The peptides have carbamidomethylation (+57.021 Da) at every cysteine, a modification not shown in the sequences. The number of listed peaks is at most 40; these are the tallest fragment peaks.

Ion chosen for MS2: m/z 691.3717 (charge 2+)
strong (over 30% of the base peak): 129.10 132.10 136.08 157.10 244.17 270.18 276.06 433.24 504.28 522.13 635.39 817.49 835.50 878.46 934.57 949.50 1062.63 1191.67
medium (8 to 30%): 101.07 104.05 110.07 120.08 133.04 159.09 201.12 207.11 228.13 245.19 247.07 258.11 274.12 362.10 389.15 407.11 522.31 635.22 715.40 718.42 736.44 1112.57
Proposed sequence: (carb)-LLYAYAEATVPK - probable
Molecular formula: C65H100N14O19; Monoisotopic mass: 1380.7289 Da; Share of listed intensity explained: 39%; Backbone bonds with an ion: 6 of 11; From protein: Propionyl-CoA carboxylase beta chain, mitochondrial (NEMVEDRAFT_v1g188859, A7SED5); Organism: Nematostella vectensis; Order taken from the database: A6-V10, P11-K12
Matched peaks: 270.18 b2, 157.10 b1, 244.17 y2, 129.10 a1, 433.24 b3, 136.08 imm(Y), 878.46 y8, 504.28 b4, 949.50 y9, 715.40 y7, 1112.57 y10

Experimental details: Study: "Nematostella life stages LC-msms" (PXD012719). The sample originates from Nematostella vectensis. Enzyme: trypsin. Spectrometer: Q Exactive. Fragment m/z values are singly charged equivalents where a charge could be assigned, and as recorded otherwise.